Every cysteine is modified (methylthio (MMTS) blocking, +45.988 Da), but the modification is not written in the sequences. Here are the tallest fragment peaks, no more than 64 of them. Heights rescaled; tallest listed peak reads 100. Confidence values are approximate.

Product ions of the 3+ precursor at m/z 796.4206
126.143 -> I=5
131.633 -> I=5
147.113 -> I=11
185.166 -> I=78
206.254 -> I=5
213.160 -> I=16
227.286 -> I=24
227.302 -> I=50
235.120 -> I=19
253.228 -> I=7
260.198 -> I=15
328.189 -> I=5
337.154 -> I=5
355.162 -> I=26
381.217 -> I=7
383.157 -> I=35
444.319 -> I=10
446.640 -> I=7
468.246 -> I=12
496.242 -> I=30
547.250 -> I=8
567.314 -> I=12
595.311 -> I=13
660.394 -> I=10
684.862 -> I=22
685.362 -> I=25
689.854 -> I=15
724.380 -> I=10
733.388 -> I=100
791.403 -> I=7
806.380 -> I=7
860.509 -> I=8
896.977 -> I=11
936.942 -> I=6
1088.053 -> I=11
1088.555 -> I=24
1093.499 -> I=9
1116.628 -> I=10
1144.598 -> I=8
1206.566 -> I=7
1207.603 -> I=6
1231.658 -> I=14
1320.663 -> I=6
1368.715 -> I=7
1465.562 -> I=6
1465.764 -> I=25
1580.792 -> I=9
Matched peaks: 147.113 (y1 +K); 260.198 (y2 +L); 444.319 (y4 +AL); 660.394 (y6 +SE); 860.509 (y8 +SI); 1116.628 (y10 +QQ); 1231.658 (y11 +D); 1368.715 (y12 +H); 684.862 (y12^2+); 1465.764 (y13 +P); 733.388 (y13^2+); 1580.792 (y14 +D); 896.977 (y16^2+ +LV); 1088.053 (y20^2+); 1144.598 (y21^2+ +L); 213.160 (b2 +VL); 328.189 (b3 +D); 595.311 (b6 +N(-nh3)GL); 724.380 (y13-18^2+); 185.166 (a2); 567.314 (a6); 235.120 (internal-PH); 381.217 (internal-N(-nh3)GLL); 383.157 (internal-LDN(-nh3)G); 685.362 (y12^2+ M+1); 1088.555 (y20^2+ M+1)
Candidate sequences:
1. VLDN(-nh3)GLLVDPHDQQSISEALLK [70%]
Neutral mass: 2386.240 Da

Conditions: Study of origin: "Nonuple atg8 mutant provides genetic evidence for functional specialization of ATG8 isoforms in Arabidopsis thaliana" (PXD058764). Sample: Arabidopsis thaliana. Sample conditions: strain: Col-0; material: seedlings, 7-day-old; extract: streptavidin pull-down of biotinylated proteins, on-bead trypsin digest. The peptides come from proteins digested with trypsin. Mass spectrometer Orbitrap Exploris 480, fragmentation HCD.